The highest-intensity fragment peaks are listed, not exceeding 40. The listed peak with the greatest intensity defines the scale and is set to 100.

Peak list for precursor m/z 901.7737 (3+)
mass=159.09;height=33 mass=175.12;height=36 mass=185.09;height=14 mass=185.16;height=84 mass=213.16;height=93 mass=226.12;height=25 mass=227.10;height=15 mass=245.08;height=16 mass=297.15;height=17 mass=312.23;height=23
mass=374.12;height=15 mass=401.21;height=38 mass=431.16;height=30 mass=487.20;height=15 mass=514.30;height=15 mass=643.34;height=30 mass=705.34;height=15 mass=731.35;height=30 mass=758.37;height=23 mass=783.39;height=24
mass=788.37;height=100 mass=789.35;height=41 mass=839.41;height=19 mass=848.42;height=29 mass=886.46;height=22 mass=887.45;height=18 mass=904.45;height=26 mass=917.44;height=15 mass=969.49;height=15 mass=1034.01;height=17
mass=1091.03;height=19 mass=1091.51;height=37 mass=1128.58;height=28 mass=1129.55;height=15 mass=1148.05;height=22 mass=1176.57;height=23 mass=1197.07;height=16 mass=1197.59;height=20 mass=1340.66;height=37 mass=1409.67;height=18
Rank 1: LVVLDEELEGVS(+79.97)PDELKDELPER, near certain
Modified residues: phosphorylation on S12
Calculated monoisotopic mass: 2702.2939 Da
Explained intensity: 48%
Backbone bonds with an ion: 9 of 22
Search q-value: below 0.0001
Residues the ladder does not order: L1-V2, L4-S12, P13-D14, E15-L16, E19-L20, P21-E22
Marked peaks:
y1: 175.12
a2: 185.16
b2: 213.16
PE internal: 227.10
DE internal: 245.08
b3: 312.23
DEE internal: 374.12
y3: 401.21
LDEE internal: 487.20
y5: 643.34
y12-H3PO4^2: 705.34
y6: 758.37
y14-H3PO4^2: 783.39
y7: 886.46
y16-H3PO4^2: 904.45
y9: 1128.58
y11: 1340.66

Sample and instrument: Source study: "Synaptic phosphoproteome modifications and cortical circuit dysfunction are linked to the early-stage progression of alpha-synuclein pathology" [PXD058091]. In terms of species, the sample is from Mus musculus. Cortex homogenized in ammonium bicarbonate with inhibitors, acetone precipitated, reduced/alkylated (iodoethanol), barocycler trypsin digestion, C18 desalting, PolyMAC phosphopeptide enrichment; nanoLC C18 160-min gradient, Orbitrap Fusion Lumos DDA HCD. Sample conditions: strain: C57; material: sensorimotor cortex homogenate; treatment: alpha-synuclein preformed fibrils; time: 3 months post-injection; extract: phosphopeptide enrichment (PolyMAC). The protein sample was treated with trypsin for digestion. Recorded with HCD fragmentation (instrument: Orbitrap Fusion Lumos).